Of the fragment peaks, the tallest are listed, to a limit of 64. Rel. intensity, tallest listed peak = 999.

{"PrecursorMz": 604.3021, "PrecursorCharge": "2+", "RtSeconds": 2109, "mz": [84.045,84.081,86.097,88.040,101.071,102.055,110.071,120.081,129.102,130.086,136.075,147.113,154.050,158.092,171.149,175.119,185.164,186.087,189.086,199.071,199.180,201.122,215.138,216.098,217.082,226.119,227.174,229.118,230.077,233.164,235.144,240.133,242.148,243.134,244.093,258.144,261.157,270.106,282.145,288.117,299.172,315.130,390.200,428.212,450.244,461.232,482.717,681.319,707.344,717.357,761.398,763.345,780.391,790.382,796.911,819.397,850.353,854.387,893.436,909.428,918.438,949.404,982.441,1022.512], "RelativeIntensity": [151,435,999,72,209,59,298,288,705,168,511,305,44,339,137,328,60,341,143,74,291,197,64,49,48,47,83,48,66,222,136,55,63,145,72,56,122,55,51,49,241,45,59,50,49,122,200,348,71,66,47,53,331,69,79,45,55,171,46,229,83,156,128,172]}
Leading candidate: NALEVGYANEK
Confidence in the match: almost certain, 99%
Monoisotopic mass: 1206.5881 Da; Backbone bonds with an ion: 7 of 10; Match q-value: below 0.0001; Organism: Nasonia vitripennis; Measured neutral mass: 1206.590 Da; Order not shown by the fragments: N1-A2, G6-Y7, N9-E10
Matched peaks: 147.11 y1, 390.20 y3, 461.23 y4, 681.32 y6, 780.39 y7, 909.43 y8, 1022.51 y9, 186.09 b2, 299.17 b3, 428.21 b4, 129.10 y1-H2O, 130.09 y1-NH3, 258.14 y2-H2O, 282.15 b3-NH3, 158.09 a2, 201.12 int(EV-CO), 215.14 int(LE-CO), 216.10 int(NE-CO), 229.12 int(EV), 243.13 int(LE), 244.09 int(NE), 315.13 int(ANE), 84.05 imm E-H2O, 84.08 imm K-NH3, 86.10 imm L/I, 102.06 imm E, 136.08 imm Y
Another precursor seems to contribute: LLQM(+15.99)QEQFR [z=2] - 175.12 y1, 227.17 b2, 450.24 y3, 707.34 y5, 854.39 y6, 982.44 y7

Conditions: The sample is from Nasonia vitripennis. Enzyme used for proteolysis: trypsin. The instrument used was Q Exactive HF.